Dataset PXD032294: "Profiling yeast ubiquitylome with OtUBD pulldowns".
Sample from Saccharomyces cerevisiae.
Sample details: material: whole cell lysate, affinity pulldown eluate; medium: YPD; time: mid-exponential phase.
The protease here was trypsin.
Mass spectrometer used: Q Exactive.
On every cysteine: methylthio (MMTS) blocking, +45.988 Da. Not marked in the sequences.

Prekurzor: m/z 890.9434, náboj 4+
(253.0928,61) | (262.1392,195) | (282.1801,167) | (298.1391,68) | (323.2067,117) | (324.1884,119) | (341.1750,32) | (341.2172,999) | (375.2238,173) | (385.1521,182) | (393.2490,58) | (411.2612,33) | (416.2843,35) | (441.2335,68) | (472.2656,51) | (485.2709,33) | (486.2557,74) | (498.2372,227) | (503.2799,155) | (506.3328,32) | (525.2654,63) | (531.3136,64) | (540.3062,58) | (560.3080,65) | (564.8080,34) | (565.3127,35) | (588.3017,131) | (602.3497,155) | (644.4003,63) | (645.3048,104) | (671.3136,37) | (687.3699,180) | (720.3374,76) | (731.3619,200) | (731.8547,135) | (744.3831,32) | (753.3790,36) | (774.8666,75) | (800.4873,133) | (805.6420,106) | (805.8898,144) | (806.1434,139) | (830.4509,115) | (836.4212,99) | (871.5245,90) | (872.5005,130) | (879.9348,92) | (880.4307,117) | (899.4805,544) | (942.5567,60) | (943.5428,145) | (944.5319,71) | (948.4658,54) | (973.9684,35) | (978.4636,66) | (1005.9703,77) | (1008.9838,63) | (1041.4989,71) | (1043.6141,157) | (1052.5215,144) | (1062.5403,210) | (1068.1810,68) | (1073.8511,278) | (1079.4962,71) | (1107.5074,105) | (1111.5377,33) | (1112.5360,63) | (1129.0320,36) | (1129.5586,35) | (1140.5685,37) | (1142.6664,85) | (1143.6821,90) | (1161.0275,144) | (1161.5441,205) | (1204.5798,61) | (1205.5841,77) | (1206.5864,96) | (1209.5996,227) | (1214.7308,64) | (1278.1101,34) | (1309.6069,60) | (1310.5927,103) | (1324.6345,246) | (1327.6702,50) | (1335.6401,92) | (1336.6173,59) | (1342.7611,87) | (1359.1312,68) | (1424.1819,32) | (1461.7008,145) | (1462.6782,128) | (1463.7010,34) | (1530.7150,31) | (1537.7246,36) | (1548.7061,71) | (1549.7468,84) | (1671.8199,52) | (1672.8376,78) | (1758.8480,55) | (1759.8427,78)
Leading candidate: NLIPPAFRPLM(+15.99)YDEQSPIHDFYPAEVQLDK with an M+1 precursor (leaning, 75%); else NLIPPAFRPLM(+15.99)YDEQ(+0.98)SPIHDFYPAEVQLDK (doubtful, 15%)
The extra dalton could be deamidation or an isotope peak.
Measured neutral mass: 3559.744 Da (M+1 peak)
Peak labels, taking the likeliest candidate:
253.09 → HD internal
262.14 → y2
298.14 → PAE internal
323.21 → b3-H2O
324.19 → b3-NH3
341.22 → b3
375.22 → y3
441.23 → y8-H2O²⁺
472.27 → PAFR internal
485.27 → y4-H2O
486.26 → y4-NH3
503.28 → y4
525.27 → PAEVQ internal
602.35 → y5
731.36 → y12²⁺
805.64 → y27⁴⁺
805.89 → y27⁴⁺ isotope
806.14 → y27⁴⁺ 2nd isotope
836.42 → y14²⁺
879.93 → y15²⁺
880.43 → y15²⁺ isotope
899.48 → y8
1041.50 → y26³⁺
1062.54 → y9
1073.85 → y27³⁺
1111.54 → y28³⁺
1209.60 → y10
1324.63 → y11
1461.70 → y12
1671.82 → y14
1672.84 → y14 isotope
1758.85 → y15
1759.84 → y15 isotope